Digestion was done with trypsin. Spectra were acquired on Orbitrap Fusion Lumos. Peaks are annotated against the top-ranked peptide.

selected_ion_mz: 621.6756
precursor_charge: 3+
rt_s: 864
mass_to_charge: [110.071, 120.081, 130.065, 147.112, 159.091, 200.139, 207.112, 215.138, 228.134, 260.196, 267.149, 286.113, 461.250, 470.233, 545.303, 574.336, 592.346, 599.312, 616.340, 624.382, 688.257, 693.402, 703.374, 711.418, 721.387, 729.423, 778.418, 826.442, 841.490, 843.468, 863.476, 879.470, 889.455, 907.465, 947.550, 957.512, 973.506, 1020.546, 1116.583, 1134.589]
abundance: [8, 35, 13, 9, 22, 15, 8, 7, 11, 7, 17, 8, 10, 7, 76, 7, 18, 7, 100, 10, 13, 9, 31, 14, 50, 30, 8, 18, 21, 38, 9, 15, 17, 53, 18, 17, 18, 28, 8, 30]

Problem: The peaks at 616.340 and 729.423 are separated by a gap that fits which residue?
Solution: Observed difference: 113.083. Matching residue: leucine or isoleucine (L/I). Residue mass: 113.084.

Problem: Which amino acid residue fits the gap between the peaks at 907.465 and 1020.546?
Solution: Spacing 113.081 -> leucine or isoleucine (L/I), residue mass 113.084.

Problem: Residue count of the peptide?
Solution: Residues: 16.

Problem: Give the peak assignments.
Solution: 147.112: y(1) +K, 260.196: y(2) +L, 545.303: y(5) +GNN, 616.340: y(6) +A, 729.423: y(7) +L, 843.468: y(8) +N, 592.346: b(5), 721.387: b(6) +E, 907.465: b(7) +W, 1020.546: b(8) +L, 1134.589: b(9) +N, 599.312: y(6)-NH3, 826.442: y(8)-NH3, 461.250: b(4)-H2O, 574.336: b(5)-H2O, 703.374: b(6)-H2O, 889.455: b(7)-H2O, 1116.583: b(9)-H2O, 215.138: a(2), 879.470: a(7), 200.139: internal LN-CO, 228.134: internal LN, 286.113: internal GNN, 110.071: imm. H, 159.091: imm. W

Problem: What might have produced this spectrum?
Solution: ELVHLEWLNLAGNNLK
P(correct): 0.99